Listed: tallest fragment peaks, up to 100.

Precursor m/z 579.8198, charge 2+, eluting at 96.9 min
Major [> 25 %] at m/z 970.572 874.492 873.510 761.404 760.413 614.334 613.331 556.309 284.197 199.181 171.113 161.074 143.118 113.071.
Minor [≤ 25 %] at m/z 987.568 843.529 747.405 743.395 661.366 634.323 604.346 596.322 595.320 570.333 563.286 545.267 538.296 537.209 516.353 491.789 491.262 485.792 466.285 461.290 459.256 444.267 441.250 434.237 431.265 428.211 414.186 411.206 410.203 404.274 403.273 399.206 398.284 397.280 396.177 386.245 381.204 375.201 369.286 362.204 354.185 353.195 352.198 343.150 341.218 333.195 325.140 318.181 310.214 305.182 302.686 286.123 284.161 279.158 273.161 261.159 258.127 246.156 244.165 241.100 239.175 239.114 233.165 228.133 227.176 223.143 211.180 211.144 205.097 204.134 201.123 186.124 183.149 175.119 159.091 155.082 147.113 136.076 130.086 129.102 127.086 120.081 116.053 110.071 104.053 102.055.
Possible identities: {"(cam)-MPIVGLGTWK": "70%", "another sequence or form": "30%"}
Measured neutral mass: 1157.625 Da
Assignments:
mz,ion
104.053,immonium M
129.102,y1-H2O
130.086,y1-NH3
147.113,y1
159.091,immonium W
161.074,a1
258.127,a2
286.123,b2
333.195,y2
399.206,b3
434.237,y3
485.792,y9 2+
491.262,y4
604.346,y5
661.366,y6
970.572,y9

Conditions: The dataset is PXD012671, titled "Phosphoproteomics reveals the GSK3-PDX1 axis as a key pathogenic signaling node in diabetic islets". Species listed for the study: Homo sapiens and Mus musculus. The sample: material: pancreatic islets. Digestion was done with trypsin. Note that the data were acquired on Q Exactive with HCD fragmentation.